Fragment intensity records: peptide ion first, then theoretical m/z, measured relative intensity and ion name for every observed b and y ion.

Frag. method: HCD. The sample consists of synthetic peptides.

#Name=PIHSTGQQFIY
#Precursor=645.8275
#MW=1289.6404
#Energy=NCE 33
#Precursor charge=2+
#M/Z, abundance, annotation
182.081, 18.0, y1
211.144, 2.0, b2
295.165, 20.0, y2
348.203, 12.0, b3
361.185, 29.0, b7^2
425.214, 95.0, b8^2
435.235, 7.0, b4
498.749, 22.0, b9^2
536.283, 6.0, b5
593.304, 9.0, b6
721.363, 47.0, b7
849.421, 100.0, b8
996.490, 53.0, b9
1109.574, 2.0, b10
//

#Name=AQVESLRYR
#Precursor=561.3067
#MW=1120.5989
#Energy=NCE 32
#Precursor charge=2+
#M/Z, abundance, annotation
175.119, 54.0, y1
200.103, 100.0, b2
299.171, 18.0, b3
304.187, 7.0, y4^2
338.182, 16.0, y2
347.703, 38.0, y5^2
412.225, 8.0, y6^2
461.759, 24.0, y7^2
494.283, 6.0, y3
525.788, 21.0, y8^2
694.399, 20.0, y5
784.431, 21.0, b7
823.442, 25.0, y6
922.510, 32.0, y7
947.495, 13.0, b8
//

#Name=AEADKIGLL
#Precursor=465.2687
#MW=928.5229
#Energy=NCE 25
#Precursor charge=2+
#M/Z, abundance, annotation
132.102, 13.0, y1
201.087, 61.0, b2
245.186, 2.0, y2
272.124, 6.0, b3
302.207, 1.0, y3
365.229, 2.0, y7^2
415.292, 2.0, y4
429.750, 3.0, y8^2
543.386, 4.0, y5
628.330, 2.0, b6
658.413, 17.0, y6
685.352, 6.0, b7
729.451, 100.0, y7
798.436, 14.0, b8
858.493, 4.0, y8
//

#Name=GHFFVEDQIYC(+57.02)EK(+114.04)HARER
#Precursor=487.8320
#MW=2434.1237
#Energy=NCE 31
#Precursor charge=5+
#M/Z, abundance, annotation
175.119, 5.0, y1
195.088, 15.0, b2
266.154, 1.0, y4^2
334.683, 2.0, y5^2
342.156, 34.0, b3
359.171, 1.0, b6^2
400.528, 2.0, y8^3
454.883, 16.0, y9^3
455.752, 9.0, y6^2
489.224, 32.0, b4
492.577, 5.0, y10^3
520.273, 16.0, y7^2
573.606, 2.0, y12^3
588.293, 17.0, b5
600.289, 56.0, y8^2
681.820, 100.0, y9^2
717.336, 6.0, b6
738.362, 34.0, y10^2
802.392, 5.0, y11^2
832.362, 2.0, b7
859.905, 3.0, y12^2
960.421, 1.0, b8
//

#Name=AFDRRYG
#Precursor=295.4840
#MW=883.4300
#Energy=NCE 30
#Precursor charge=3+
#M/Z, abundance, annotation
239.103, 9.0, y2
276.156, 100.0, y4^2
333.670, 54.0, y5^2
395.204, 15.0, y3
407.204, 93.0, y6^2
//

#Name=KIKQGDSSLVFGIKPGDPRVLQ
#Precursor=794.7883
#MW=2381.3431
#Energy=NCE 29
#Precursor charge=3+
#M/Z, abundance, annotation
147.076, 13.0, y1
242.186, 6.0, b2
260.160, 3.0, y2
370.281, 3.0, b3
441.246, 2.0, y8^2
479.272, 1.0, b9^2
505.293, 4.0, y9^2
528.806, 2.0, b10^2
590.346, 2.0, y11^2
602.340, 1.0, b11^2
612.383, 100.0, y5
630.851, 4.0, b12^2
663.880, 2.0, y12^2
670.388, 2.0, b6
687.393, 4.0, b13^2
751.440, 5.0, b14^2
784.431, 1.0, y7
881.484, 23.0, y8
885.991, 32.0, b17^2
943.013, 4.0, y18^2
957.536, 3.0, b9
1007.042, 3.0, y19^2
1009.579, 4.0, y9
1056.605, 5.0, b10
1071.089, 3.0, y20^2
1179.684, 1.0, y11
1203.673, 2.0, b11
1260.695, 3.0, b12
1326.753, 1.0, y12
1373.779, 4.0, b13
//

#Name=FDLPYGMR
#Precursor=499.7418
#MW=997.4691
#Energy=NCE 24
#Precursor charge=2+
#M/Z, abundance, annotation
175.119, 2.0, y1
263.103, 35.0, b2
312.152, 22.0, y5^2
363.181, 4.0, y3
368.694, 18.0, y6^2
376.187, 8.0, b3
526.244, 11.0, y4
623.297, 100.0, y5
736.381, 19.0, y6
851.408, 10.0, y7
//

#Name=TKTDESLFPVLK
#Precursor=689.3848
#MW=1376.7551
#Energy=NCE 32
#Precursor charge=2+
#M/Z, abundance, annotation
147.113, 20.0, y1
230.150, 67.0, b2
260.197, 36.0, y2
331.198, 12.0, b3
359.265, 3.0, y3
446.225, 8.0, b4
456.318, 100.0, y4
461.729, 2.0, b8^2
510.256, 3.0, b9^2
575.267, 4.0, b5
603.386, 24.0, y5
638.861, 15.0, y11^2
662.299, 3.0, b6
716.471, 7.0, y6
775.383, 8.0, b7
803.503, 19.0, y7
922.452, 22.0, b8
932.545, 15.0, y8
1019.504, 1.0, b9
1047.572, 24.0, y9
1118.573, 10.0, b10
1148.620, 79.0, y10
1231.657, 3.0, b11
//

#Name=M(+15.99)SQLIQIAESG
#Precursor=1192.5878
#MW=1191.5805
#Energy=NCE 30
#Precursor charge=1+
#M/Z, abundance, annotation
235.075, 12.0, b2
363.133, 62.0, b3
476.217, 100.0, b4
589.301, 58.0, b5
604.294, 14.0, y6
717.360, 30.0, b6
830.462, 20.0, y8
//